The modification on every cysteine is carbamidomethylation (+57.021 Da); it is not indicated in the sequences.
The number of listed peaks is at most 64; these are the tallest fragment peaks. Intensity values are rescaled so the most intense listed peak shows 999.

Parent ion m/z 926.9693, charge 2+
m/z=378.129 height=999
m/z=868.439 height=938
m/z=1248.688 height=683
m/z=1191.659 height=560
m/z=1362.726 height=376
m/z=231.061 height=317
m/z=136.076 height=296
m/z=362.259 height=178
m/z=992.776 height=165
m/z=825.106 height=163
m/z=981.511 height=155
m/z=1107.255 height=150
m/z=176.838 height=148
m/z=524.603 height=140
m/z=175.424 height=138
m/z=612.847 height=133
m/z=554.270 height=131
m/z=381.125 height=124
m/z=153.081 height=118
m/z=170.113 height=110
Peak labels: y7 at 868.439, y10 +PLI at 1191.659, y11 +G at 1248.688, y12 +N at 1362.726, b2 +DD at 231.061, b3 +F at 378.129, imm. Y at 136.076
Sequences that fit: {"DDFLNGPLIYNTTIEK": "very likely"}
Elemental formula: C84H129N19O28
Theoretical neutral mass: 1851.9254 Da
Backbone bonds with an ion: 6 of 15
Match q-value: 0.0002
Protein match: Transglutaminase-like superfamily protein (SAMN05444388_105216, A0A1M5P328)
Organism: Flavobacterium johnsoniae
Neutral mass: 1851.924 Da
Residues the ladder does not order: P7-I9, Y10-K16

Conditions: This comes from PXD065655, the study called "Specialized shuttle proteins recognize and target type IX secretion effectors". The sample under study is from Flavobacterium johnsoniae. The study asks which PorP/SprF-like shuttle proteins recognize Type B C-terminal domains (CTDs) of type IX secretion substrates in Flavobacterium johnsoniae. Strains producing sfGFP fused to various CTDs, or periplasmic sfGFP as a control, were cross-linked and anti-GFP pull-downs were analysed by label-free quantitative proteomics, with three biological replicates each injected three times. Recorded for this sample: strain: CJ1827 (streptomycin-resistant derivative of ATCC 17061); material: cell lysate; medium: Casitone Yeast Extract (CYE); extract: anti-GFP co-immunoprecipitation after DSSO cross-linking. Enzyme: trypsin. What were the spectra measured on? Q Exactive Plus. Processing: isotope clusters collapsed and converted to charge 1; other peaks left as measured.